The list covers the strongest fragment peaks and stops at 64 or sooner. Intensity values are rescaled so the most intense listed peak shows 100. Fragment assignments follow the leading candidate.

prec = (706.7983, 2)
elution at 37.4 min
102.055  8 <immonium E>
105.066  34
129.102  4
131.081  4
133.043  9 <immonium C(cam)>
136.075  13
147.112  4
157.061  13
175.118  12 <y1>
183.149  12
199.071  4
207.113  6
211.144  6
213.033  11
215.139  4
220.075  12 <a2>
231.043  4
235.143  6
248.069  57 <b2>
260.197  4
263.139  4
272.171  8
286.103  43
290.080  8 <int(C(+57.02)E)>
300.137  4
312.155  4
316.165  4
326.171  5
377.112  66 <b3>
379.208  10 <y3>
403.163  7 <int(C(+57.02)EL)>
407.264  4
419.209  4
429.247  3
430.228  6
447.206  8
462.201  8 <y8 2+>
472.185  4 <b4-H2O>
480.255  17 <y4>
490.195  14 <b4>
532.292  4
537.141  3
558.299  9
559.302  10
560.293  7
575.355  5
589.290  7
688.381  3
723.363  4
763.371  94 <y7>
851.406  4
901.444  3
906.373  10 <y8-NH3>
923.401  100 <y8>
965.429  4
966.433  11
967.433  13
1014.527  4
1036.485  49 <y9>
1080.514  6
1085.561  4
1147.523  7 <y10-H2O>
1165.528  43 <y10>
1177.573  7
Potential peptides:
  SC(+57.02)ELC(+57.02)GPETGFR - 0.99
Modifications: carbamidomethylation on C2 and carbamidomethylation on C5
Calculated monoisotopic mass: 1411.5860 Da
Precursor mass error: -2.8 ppm
Share of listed intensity explained: 61%
Bonds covered: 7 of 11
Neutral mass: 1411.582 Da
Residues whose order the peaks leave open: S1-C2, G6-E8, G10-F11

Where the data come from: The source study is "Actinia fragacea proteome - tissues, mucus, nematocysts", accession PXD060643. Organism of origin: Actinia fragacea. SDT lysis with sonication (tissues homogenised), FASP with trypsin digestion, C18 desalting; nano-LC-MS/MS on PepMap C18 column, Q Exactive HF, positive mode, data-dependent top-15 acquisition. Experimental condition: material: nematocysts; extract: SDT buffer protein extract, trypsin digest. Cleaved with trypsin. Instrument of acquisition: Q Exactive HF.